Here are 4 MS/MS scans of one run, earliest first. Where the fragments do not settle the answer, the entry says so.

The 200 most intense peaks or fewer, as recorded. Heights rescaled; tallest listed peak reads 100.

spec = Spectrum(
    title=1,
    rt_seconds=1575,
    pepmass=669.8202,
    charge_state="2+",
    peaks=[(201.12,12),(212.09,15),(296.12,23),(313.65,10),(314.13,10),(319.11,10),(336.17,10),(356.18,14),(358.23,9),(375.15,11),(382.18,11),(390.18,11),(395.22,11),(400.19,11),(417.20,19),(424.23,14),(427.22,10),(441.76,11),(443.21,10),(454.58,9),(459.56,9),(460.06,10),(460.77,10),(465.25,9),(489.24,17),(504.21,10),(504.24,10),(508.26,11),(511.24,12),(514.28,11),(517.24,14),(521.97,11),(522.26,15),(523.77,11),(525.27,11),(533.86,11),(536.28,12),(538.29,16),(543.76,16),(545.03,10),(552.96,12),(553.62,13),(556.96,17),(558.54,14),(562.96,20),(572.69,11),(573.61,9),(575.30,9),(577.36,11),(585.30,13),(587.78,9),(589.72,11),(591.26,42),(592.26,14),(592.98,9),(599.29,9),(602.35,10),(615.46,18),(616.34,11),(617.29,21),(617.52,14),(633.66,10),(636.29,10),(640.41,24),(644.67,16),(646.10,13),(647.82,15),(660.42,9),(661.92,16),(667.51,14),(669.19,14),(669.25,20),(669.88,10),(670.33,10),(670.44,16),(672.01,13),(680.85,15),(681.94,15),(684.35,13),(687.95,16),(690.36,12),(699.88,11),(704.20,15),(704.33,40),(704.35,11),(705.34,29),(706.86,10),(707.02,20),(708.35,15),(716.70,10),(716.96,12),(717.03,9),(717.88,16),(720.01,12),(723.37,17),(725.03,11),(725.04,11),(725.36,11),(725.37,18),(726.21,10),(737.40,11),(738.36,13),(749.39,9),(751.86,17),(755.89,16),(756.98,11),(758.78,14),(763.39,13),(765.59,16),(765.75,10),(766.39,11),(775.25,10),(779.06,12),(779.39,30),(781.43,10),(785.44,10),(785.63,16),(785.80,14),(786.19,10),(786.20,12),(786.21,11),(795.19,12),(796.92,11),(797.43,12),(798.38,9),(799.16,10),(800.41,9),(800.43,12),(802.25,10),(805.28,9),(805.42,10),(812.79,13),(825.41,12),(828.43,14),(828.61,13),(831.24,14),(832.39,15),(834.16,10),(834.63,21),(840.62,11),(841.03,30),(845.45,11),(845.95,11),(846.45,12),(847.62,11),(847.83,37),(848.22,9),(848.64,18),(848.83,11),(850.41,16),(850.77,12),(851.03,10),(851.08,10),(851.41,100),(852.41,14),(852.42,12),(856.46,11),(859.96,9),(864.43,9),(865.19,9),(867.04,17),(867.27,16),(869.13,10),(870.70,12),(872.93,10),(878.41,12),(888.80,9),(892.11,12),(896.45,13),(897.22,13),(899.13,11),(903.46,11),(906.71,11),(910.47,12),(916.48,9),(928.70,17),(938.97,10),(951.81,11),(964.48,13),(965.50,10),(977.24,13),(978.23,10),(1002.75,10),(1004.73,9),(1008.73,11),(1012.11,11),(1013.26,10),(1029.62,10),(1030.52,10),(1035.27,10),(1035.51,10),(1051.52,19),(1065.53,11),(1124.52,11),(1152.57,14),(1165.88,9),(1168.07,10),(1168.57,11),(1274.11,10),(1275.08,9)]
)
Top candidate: ASESLFISNHAY (very strong)
PTMs: none; Monoisotopic mass: 1337.6252 Da; Order not fixed by the main ion series: A1-E3, A11-Y12
Fragment matches: b4 at 375.15 | y3 at 390.18 | y7-H2O++ at 417.20 | y4 at 504.21 | b10++ at 543.76 | y5 at 591.26 | y5 isotope at 592.26 | b6-H2O at 617.29 | y6 at 704.33 | y6 isotope at 705.34 | y7 at 851.41 | y7 isotope at 852.41 | y8 at 964.48 | y9 at 1051.52

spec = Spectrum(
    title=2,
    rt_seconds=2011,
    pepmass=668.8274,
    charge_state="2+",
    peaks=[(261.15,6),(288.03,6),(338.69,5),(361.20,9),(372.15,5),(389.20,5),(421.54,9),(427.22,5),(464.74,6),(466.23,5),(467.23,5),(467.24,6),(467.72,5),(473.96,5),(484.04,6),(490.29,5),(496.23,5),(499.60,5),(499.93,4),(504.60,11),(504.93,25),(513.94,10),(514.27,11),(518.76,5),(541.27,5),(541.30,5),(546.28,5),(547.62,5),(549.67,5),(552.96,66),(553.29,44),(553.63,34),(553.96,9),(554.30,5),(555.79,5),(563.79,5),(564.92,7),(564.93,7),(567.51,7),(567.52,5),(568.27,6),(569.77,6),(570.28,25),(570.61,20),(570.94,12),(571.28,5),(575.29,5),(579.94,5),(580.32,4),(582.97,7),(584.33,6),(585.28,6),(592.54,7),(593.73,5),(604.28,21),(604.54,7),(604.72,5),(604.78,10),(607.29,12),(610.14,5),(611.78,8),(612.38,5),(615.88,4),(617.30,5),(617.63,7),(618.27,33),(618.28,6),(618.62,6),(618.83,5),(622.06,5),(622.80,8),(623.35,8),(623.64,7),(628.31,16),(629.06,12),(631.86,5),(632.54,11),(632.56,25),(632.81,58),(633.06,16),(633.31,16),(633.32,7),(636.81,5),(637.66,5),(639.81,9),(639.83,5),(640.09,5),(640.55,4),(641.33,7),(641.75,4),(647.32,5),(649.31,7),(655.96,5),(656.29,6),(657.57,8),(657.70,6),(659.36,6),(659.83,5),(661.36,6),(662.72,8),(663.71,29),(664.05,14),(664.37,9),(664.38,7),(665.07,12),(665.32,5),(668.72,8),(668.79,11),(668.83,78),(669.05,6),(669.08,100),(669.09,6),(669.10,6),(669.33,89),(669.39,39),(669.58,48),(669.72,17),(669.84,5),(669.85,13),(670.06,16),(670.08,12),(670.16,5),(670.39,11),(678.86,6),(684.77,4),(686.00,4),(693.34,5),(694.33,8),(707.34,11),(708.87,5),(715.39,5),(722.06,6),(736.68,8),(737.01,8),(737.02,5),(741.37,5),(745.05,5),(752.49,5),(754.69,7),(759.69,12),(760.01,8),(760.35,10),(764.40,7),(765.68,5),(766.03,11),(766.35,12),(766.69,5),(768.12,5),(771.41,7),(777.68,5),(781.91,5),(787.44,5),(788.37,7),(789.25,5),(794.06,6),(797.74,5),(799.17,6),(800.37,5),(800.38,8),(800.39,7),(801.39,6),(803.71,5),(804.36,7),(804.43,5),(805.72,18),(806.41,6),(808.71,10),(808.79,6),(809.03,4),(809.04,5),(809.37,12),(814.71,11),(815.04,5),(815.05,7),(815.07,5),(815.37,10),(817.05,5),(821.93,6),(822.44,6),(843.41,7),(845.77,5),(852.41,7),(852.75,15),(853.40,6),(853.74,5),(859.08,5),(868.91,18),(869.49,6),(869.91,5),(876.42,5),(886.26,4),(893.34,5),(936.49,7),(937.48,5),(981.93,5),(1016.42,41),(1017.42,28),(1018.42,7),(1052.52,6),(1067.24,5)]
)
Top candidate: not identified

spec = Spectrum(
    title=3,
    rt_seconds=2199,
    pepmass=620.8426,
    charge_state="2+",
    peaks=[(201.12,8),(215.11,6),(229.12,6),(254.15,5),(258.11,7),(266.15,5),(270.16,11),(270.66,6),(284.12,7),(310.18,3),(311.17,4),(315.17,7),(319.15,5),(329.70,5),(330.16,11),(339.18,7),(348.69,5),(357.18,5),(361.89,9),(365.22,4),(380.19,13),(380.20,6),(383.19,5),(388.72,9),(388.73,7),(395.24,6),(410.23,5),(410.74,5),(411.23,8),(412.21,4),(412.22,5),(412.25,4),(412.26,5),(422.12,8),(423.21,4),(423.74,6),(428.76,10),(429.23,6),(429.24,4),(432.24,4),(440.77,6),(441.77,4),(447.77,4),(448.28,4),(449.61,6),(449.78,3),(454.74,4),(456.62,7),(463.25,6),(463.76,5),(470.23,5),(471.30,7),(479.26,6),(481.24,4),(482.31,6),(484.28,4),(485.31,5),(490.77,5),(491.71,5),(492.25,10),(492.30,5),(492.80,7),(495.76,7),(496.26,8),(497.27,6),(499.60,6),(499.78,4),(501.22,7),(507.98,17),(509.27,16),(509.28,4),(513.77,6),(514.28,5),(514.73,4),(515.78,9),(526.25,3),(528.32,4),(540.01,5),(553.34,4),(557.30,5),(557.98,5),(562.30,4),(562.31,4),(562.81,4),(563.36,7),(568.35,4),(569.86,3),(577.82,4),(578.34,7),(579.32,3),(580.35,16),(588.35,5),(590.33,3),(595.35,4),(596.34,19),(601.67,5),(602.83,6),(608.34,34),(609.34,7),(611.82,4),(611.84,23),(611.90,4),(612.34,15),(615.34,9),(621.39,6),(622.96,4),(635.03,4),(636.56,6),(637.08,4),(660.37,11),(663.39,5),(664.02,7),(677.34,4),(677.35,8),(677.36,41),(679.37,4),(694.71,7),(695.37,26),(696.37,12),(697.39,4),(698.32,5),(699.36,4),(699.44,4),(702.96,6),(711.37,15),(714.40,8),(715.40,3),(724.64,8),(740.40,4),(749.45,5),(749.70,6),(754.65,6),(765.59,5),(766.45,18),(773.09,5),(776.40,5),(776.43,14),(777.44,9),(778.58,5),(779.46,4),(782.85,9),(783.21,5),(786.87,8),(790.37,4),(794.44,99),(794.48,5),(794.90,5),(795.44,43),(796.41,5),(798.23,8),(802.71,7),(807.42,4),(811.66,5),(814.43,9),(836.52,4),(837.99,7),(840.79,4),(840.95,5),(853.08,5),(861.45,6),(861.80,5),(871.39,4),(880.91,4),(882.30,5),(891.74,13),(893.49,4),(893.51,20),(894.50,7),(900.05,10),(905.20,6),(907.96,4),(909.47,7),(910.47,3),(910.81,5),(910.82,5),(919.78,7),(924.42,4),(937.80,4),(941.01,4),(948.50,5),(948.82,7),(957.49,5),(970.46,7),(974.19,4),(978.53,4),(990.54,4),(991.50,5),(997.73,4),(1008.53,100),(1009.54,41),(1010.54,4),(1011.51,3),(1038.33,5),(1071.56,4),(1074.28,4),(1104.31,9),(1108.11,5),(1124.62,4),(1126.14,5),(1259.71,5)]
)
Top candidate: VPTPNVSVVDLT (strong)
PTMs: none; Monoisotopic mass: 1239.6711 Da; Order not fixed by the main ion series: V1-N5, L11-T12
Fragment matches: internal-DL at 229.12 | internal-PNV at 311.17 | y3-H2O at 330.16 | internal-TPNV at 412.22 | y4-H2O at 429.23 | b5-NH3 at 492.25 | internal-PNVSV at 497.27 | b5 at 509.27 | a6 at 580.35 | b6-H2O at 590.33 | internal-PNVSVV at 596.34 | b6 at 608.34 | b6 isotope at 609.34 | precursor-H2O++ at 611.84 | precursor-H2O++ isotope at 612.34 | y6-H2O at 615.34 | b7-H2O at 677.36 | b7 at 695.37 | b7 isotope at 696.37 | y7-H2O at 714.40 | y7-H2O isotope at 715.40 | b8-H2O at 776.43 | b8-H2O isotope at 777.44 | b8 at 794.44 | b8 isotope at 795.44 | b9 at 893.51 | b10-H2O at 990.54 | b10-NH3 at 991.50 | b10 at 1008.53 | b10 isotope at 1009.54 | b10 2nd isotope at 1010.54

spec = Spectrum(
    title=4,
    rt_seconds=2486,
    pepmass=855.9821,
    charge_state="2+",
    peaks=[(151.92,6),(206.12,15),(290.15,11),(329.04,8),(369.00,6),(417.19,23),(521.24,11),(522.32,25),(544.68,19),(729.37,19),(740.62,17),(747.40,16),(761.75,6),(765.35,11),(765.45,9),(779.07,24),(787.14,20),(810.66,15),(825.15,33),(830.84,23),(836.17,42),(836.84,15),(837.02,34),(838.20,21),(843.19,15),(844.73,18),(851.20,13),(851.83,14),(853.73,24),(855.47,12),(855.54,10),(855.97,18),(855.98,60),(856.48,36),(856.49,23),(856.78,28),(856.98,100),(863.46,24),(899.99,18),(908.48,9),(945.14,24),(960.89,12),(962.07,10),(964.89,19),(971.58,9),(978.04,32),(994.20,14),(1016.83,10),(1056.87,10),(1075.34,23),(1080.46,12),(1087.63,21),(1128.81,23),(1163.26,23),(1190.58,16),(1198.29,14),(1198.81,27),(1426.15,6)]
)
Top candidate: no confident match

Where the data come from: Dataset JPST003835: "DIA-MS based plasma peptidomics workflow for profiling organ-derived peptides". The sample was prepared from Mus musculus. Endogenous peptide extraction from mouse plasma (6 µL equivalent) and organs (400 µg equivalent); timsTOF HT LC-MS with DDA and DIA acquisition; some liver DDA runs compare precursor charge ranges 1-5 and 2-5. Sample conditions: material: muscle; extract: endogenous peptide extract. The peptides were not produced by a protease digestion step. Note that the instrument was timsTOF HT.